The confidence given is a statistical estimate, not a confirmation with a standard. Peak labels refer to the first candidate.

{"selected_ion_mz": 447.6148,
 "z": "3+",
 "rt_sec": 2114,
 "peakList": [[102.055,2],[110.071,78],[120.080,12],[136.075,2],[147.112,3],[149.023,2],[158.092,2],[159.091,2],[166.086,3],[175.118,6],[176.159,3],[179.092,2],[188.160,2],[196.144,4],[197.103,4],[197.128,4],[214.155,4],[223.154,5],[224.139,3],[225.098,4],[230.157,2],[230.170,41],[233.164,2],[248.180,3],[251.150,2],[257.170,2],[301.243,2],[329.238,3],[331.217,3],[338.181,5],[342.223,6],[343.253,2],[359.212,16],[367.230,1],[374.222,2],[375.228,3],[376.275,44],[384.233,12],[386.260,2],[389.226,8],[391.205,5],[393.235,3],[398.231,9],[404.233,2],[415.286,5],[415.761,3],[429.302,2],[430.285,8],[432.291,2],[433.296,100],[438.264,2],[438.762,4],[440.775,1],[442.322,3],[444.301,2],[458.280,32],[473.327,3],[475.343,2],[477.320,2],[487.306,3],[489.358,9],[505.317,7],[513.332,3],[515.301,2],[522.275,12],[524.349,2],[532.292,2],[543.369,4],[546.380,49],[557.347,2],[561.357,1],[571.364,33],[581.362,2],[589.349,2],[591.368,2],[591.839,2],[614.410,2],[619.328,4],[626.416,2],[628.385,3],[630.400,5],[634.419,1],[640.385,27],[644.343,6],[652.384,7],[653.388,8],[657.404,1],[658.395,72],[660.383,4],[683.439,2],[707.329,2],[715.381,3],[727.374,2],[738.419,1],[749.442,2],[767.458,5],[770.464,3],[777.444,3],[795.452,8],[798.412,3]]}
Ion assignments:
y1: 376.275
y2: 433.296
y3: 546.380
y4: 683.439
y4^2: 342.223
y5: 770.464
b1: 359.212
b2: 458.280
b3: 571.364
b4: 658.395
b5: 795.452
b5^2: 398.231
y2-H2O: 415.286
b4-H2O: 640.385
b5-H2O: 777.444
b5-H2O^2: 389.226
a1: 331.217
a2: 430.285
a3: 543.369
a4: 630.400
a5: 767.458
int SH-CO: 197.103
int HI-CO: 223.154
int SH: 225.098
int HI: 251.150
int ISH: 338.181
immonium E: 102.055
immonium H: 110.071
tag ion: 230.170
Best candidate: (tmt)-EVISHIGK(tmt) - 99%
Modifications: a TMT 6/10/11-plex tag on the N-terminus and a TMT 6/10/11-plex tag on K8; Formula: C55[13C]8H107N13[15N]2O16; Calculated mass: 1339.8229 Da; Precursor error: -0.3 ppm; Share of listed intensity explained: 72%; Backbone bonds with an ion: 7 of 7; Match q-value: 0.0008; Organism: Felis catus

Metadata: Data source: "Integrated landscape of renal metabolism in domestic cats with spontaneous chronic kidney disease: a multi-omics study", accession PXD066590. Species of origin: Felis catus. Recorded for this sample: material: kidney cortex. The peptides come from proteins digested with trypsin. Spectrometer: Orbitrap Fusion Lumos.